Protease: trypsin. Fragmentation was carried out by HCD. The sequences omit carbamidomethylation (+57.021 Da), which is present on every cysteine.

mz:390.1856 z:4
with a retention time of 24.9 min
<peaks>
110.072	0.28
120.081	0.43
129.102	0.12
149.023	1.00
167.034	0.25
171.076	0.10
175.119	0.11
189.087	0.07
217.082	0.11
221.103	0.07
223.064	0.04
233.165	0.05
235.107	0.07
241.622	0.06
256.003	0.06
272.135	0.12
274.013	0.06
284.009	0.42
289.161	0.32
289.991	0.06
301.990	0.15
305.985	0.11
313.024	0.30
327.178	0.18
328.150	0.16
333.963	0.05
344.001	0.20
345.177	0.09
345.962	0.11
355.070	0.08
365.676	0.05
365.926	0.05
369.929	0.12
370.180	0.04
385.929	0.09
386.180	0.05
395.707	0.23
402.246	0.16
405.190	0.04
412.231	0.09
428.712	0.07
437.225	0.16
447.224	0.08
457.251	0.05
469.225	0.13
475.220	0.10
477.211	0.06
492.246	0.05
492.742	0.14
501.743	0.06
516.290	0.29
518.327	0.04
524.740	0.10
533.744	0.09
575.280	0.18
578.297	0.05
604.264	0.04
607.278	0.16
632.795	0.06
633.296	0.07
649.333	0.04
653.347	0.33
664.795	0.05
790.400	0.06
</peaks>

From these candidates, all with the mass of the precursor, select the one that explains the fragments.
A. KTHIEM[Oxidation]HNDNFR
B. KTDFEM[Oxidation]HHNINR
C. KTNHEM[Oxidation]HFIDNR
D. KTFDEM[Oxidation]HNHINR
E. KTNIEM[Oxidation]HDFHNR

Result: B, KTDFEM[Oxidation]HHNINR. Totals of matched b and y ions: 4 for A, 16 for B, 4 for C, 12 for D and 4 for E.

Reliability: 0.99
Marked peaks: y1 = 175.119, y2 = 289.161, y3 = 402.246, y4 = 516.290, y5 = 653.347, y5^2 = 327.178, y6 = 790.400, y6^2 = 395.707, y7^2 = 469.225, y8^2 = 533.744, y9^2 = 607.278, y9^3 = 405.190, y10^2 = 664.795, y11^3 = 477.211, b3 = 345.177, b4 = 492.246, y2-17 = 272.135, y7-64^2 = 437.225, y8-64^2 = 501.743, y8-18^2 = 524.740, y9-64^2 = 575.280, y10-64^2 = 632.795, b3-17 = 328.150, b4-17 = 475.220, b5-17 = 604.264, precursor-17^4 = 385.929, internal TD-28 = 189.087, internal TD = 217.082, imm. H = 110.072, imm. F = 120.081, precursor-17^4 13C = 386.180, y10-64^2 13C = 633.296